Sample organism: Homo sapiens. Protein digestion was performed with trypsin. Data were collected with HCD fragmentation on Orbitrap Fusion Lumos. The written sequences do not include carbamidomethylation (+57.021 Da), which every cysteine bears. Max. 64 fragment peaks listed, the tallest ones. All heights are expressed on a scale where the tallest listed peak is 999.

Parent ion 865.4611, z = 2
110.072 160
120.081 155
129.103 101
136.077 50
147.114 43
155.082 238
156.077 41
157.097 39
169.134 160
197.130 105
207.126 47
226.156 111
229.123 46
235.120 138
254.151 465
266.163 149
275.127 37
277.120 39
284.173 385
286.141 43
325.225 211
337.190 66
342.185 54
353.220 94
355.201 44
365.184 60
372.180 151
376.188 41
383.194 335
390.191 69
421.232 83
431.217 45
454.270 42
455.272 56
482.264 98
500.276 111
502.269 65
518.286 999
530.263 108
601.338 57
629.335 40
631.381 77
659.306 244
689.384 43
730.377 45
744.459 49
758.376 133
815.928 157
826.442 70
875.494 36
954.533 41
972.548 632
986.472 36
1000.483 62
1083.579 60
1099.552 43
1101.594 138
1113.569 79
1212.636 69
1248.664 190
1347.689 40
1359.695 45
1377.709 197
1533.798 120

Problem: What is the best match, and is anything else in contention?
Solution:
* VPGVEFEPMLIPHHK, probability 0.99

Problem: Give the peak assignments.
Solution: {"y1": 147.11, "y2": 284.17, "y3": 421.23, "y4": 518.29, "y6": 744.46, "y7": 875.49, "y8": 972.55, "y9": 1101.59, "y10": 1248.66, "y11": 1377.71, "y13": 1533.80, "y14++": 815.93, "b2": 197.13, "b3": 254.15, "b4": 353.22, "b5": 482.26, "b6": 629.34, "b7": 758.38, "b9": 986.47, "b10": 1099.55, "b11": 1212.64, "y1-H2O": 129.10, "y2-H2O": 266.16, "y4-H2O": 500.28, "y9-H2O": 1083.58, "y11-H2O": 1359.70, "y12-NH3++": 730.38, "a2": 169.13, "a3": 226.16, "a4": 325.23, "a5": 454.27, "a6": 601.34, "internal-PG": 155.08, "internal-GV": 157.10, "internal-PH-CO": 207.13, "internal-PH": 235.12, "internal-HH": 275.13, "internal-EF": 277.12, "internal-GVE": 286.14, "internal-PML": 342.19, "internal-PHH": 372.18, "internal-VEF": 376.19, "internal-PGVE": 383.19, "internal-PMLI": 455.27, "internal-PGVEF": 530.26, "internal-PGVEFE": 659.31, "internal-PMLIPH": 689.38, "immonium H": 110.07, "immonium F": 120.08}

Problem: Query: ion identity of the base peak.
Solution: The ion y4 accounts for m/z 518.286: the last 4 residues (PHHK), charge 1+.

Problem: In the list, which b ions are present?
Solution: b2, b3, b4, b5, b6, b7, b9, b10 and b11.

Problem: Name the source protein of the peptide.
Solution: Triacylglycerol hydrolase DDHD2 (DDHD2, O94830), residues 552 to 566.